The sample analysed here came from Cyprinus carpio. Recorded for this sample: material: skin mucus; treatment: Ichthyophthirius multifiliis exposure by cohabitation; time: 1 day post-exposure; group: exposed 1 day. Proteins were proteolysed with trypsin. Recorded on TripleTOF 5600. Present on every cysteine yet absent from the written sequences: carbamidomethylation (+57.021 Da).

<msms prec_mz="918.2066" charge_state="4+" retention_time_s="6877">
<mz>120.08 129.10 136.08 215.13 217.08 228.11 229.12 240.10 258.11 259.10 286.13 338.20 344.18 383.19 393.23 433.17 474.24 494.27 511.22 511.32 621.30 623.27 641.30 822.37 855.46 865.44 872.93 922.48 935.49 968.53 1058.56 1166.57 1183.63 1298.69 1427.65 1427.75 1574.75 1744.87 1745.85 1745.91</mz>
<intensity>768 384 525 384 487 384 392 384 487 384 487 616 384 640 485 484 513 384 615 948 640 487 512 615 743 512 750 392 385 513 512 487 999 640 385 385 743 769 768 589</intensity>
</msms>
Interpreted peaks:
m/z 511.32: y4
m/z 855.46: y7
m/z 968.53: y8
m/z 1183.63: y10
m/z 1574.75: y13
m/z 1744.87: y15
m/z 872.93: y15 2+
m/z 922.48: y16 2+
m/z 822.37: b8
m/z 494.27: y4-NH3
m/z 433.17: b4-NH3
m/z 120.08: imm F
Putative peptide: FQSSAVMALQEASEAYLVGLFEDTNLCAIHAKR
Confidence in the match: 0.90
Molecular formula: C161H253N43O51S2
Share of listed intensity explained: 37%
Backbone bonds with an ion: 8 of 32
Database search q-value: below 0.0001
Measured neutral mass: 3668.797 Da
Order taken from the database: F1-A8, L9-L17, G19-L20, F21-D23, T24-N25, C27-I29, H30-R33